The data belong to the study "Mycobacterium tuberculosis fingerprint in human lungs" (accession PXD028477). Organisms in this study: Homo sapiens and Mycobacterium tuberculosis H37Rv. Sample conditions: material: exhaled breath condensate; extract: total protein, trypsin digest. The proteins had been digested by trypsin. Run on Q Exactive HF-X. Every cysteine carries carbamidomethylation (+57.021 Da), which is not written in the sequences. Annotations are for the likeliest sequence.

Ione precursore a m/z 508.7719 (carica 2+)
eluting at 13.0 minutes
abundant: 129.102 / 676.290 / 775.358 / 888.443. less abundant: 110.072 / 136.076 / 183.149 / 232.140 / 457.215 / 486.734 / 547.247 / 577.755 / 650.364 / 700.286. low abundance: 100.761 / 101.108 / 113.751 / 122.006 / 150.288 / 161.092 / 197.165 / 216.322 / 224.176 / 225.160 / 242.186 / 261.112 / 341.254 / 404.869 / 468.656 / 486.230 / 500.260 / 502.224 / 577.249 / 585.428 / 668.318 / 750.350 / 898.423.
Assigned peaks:
m/z 232.140: y2
m/z 547.247: y5
m/z 676.290: y6
m/z 775.358: y7
m/z 888.443: y8
m/z 242.186: b2
m/z 341.254: b3
m/z 224.176: b2-H2O
m/z 225.160: b2-NH3
m/z 101.108: a1
m/z 500.260: prec-NH3^2
Likeliest peptide: KLVEGEEGR
Match confidence: 0.99
Also possible: none found
Molecular formula: C42H73N13O16
Calculated monoisotopic mass: 1015.5298 Da
Mass error: -0.6 ppm
Matched intensity: 46%
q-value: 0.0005
Taxon: Homo sapiens